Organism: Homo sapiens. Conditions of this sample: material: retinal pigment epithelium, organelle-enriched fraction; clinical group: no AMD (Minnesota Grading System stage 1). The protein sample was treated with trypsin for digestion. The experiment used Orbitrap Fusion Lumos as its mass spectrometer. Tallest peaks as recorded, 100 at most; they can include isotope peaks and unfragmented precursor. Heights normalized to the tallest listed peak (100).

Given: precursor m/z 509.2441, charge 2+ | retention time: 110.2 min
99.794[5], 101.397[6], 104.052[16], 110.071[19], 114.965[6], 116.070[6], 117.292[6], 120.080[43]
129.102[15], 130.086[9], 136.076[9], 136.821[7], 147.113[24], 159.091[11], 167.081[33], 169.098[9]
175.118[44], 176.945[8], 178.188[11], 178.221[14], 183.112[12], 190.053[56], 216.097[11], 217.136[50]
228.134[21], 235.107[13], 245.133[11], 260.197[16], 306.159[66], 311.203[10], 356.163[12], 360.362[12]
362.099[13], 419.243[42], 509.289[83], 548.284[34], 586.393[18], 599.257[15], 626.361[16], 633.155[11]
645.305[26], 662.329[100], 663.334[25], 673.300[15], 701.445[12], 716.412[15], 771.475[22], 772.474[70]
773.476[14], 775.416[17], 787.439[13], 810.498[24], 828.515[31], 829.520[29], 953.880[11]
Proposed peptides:
#1 [Gln->pyro-Glu]-QMLNELMR [confident, 99%]
PTMs: cyclisation to pyroglutamate on the N-terminus; Elemental formula: C42H72N12O13S2; Monoisotopic mass: 1016.4783 Da; Bonds covered: 6 of 7; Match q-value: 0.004; Source protein: Pericentriolar material 1 protein (PCM1, Q15154); Species: Homo sapiens; Measured neutral mass: 1016.474 Da
Fragment ions: 104.05 (immonium M), 175.12 (y(1)), 306.16 (y(2)), 356.16 (b(3)), 419.24 (y(3)), 548.28 (y(4)), 599.26 (b(5)), 645.31 (y(5)-NH3), 662.33 (y(5)), 663.33 (y(5) 13C), 775.42 (y(6))